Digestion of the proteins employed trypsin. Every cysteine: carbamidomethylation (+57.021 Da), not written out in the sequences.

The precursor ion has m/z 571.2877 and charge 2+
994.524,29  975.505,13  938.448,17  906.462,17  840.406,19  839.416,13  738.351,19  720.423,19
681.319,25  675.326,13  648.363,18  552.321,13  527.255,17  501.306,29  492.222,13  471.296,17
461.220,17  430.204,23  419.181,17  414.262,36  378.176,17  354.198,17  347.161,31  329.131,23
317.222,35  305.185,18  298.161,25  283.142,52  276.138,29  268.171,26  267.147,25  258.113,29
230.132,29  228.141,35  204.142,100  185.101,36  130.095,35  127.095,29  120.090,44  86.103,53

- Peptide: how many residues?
  10 residues long.

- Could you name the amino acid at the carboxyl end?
  K (lysine).

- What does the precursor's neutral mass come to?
  1140.561 Da, the result of (m/z minus 1.00728) times 2.

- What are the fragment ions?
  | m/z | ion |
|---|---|
| 204.142 | y2 +GK |
| 317.222 | y3 +L |
| 414.262 | y4 +P |
| 501.306 | y5 +S |
| 648.363 | y6 +F |
| 994.524 | y9 +AQF |
| 938.448 | b8 |
| 906.462 | y8-NH3 |
| 283.142 | b3-CH4SO |
| 329.131 | b3-H2O |
| 430.204 | b4-CH4SO |
| 268.171 | internal-PLG |

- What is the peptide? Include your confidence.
  M[Oxidation]AQFFSPLGK
Chance of being right: 0.99

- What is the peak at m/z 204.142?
  m/z 204.142 = y2; the last 2 residues (GK), charge 1+.

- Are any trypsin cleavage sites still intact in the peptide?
  Missed sites: 0.

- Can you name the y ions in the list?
  y2, y3, y4, y5, y6 and y9.

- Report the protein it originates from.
  Iron-sulfur cluster-binding protein (DD776_01115, A0A438W3E0, Helicobacter pylori), residues 434 to 443 (other genes whose proteins hold it: 36).